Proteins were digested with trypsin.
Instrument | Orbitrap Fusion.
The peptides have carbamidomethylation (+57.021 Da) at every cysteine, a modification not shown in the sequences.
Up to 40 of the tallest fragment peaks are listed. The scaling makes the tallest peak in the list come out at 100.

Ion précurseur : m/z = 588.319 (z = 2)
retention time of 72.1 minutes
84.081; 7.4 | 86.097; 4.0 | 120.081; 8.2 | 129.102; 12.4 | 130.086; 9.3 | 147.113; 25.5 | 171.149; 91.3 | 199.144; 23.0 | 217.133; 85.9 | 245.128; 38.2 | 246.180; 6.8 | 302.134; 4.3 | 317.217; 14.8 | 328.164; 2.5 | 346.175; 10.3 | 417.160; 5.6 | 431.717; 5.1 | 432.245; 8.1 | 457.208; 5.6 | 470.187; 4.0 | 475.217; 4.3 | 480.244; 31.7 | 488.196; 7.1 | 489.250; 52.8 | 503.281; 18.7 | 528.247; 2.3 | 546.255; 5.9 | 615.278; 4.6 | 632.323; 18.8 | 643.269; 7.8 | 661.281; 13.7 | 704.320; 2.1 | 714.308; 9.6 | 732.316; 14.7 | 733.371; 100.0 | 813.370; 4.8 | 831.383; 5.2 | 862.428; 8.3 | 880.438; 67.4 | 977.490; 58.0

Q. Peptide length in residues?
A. The peptide has 11 residues.

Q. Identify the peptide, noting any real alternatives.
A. VVPFTEADAVK (very strong, 99%)

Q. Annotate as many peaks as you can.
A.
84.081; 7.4 K-17 immonium | 86.097; 4.0 unassigned | 120.081; 8.2 F immonium | 129.102; 12.4 y1-18 | 130.086; 9.3 y1-17 | 147.113; 25.5 y1 | 171.149; 91.3 a2 | 199.144; 23.0 b2 | 217.133; 85.9 int(PF-28) | 245.128; 38.2 int(PF) | 246.180; 6.8 y2 | 302.134; 4.3 int(TEA) | 317.217; 14.8 y3 | 328.164; 2.5 int(PFT-18) | 346.175; 10.3 int(PFT) | 417.160; 5.6 int(TEAD) | 431.717; 5.1 y8-18^2+ | 432.245; 8.1 y4 | 457.208; 5.6 unassigned | 470.187; 4.0 unassigned | 475.217; 4.3 int(PFTE) | 480.244; 31.7 y9-18^2+ | 488.196; 7.1 unassigned | 489.250; 52.8 y9^2+ | 503.281; 18.7 y5 | 528.247; 2.3 unassigned | 546.255; 5.9 int(PFTEA) | 615.278; 4.6 unassigned | 632.323; 18.8 y6 | 643.269; 7.8 unassigned | 661.281; 13.7 int(PFTEAD) | 704.320; 2.1 unassigned | 714.308; 9.6 unassigned | 732.316; 14.7 unassigned | 733.371; 100.0 y7 | 813.370; 4.8 unassigned | 831.383; 5.2 unassigned | 862.428; 8.3 y8-18 | 880.438; 67.4 y8 | 977.490; 58.0 y9